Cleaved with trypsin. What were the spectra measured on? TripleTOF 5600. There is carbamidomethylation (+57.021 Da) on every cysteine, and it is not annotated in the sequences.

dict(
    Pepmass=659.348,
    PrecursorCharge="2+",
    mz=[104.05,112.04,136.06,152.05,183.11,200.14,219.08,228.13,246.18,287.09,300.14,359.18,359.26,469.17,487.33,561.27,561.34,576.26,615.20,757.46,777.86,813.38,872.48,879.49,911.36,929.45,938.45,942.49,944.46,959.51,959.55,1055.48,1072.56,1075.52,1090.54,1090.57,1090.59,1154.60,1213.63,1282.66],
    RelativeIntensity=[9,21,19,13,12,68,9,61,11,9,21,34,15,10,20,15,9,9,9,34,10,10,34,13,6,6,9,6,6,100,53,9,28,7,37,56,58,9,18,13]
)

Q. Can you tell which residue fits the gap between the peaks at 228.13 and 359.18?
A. It works out to 131.05, which fits methionine (M) (residue mass 131.04).

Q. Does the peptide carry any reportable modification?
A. Nope.

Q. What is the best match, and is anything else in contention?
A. NLMSDGNVQIVK
Certainty: 99%

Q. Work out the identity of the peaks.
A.
- y2+, 246.18
- y3+, 359.26
- y4+, 487.33
- y7+, 757.46
- y8+, 872.48
- y9+, 959.51
- y10+, 1090.57
- b2+, 228.13
- b3+, 359.18
- y9-NH3+, 942.49
- y10-H2O+, 1072.56
- b10-NH3+, 1055.48
- a2+, 200.14
- immonium M, 104.05

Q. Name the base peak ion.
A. Ion y9+ is the peak at m/z 959.51: the last 9 residues (SDGNVQIVK), charge 1+.